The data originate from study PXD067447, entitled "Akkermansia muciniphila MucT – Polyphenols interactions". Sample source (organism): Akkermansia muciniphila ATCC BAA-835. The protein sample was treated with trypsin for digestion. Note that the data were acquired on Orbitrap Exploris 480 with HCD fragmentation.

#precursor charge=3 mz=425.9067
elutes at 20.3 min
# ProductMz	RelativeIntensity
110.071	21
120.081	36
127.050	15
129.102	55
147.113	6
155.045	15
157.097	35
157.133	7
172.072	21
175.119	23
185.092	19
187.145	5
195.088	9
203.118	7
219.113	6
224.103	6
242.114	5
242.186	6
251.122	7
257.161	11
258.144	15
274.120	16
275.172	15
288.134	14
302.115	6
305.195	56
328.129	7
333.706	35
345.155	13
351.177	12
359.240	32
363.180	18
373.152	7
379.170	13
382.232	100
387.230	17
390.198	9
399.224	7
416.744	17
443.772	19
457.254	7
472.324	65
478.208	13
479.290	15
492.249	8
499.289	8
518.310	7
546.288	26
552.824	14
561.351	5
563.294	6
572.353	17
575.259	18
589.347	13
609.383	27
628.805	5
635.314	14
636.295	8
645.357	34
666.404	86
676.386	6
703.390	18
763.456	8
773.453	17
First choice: GNFAIKVGVDQK [0.99]
Elemental formula: C57H94N16O17 | Mass error: -0.0 ppm | Bond coverage: 9 of 11 | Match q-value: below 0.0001 | From protein: ATP-dependent 6-phosphofructokinase (pfkA, B2UL30) | Residues: 77-88 | Organism: Akkermansia muciniphila | Measured neutral mass: 1274.698 Da | Order taken from the database: G1-N2, G8-V9
Peaks accounted for:
ion	m/z
y1-18	129.10
imm. F	120.08
y6	645.36
y5	546.29
b2	172.07
y8^2+	443.77
y7^2+	387.23
y7	773.45
y2	275.17
b2-17	155.05
y2-17	258.14
y9^2+	479.29
y10^2+	552.82
y2-18	257.16
y3	390.20
b4-17	373.15
y1	147.11
b3-17	302.12
Another precursor seems to contribute: FRLTANPDMGR (3+), giving y1 175.12, y3 363.18, y4 478.21, b4 518.31, y5 575.26, b5 589.35, b6 703.39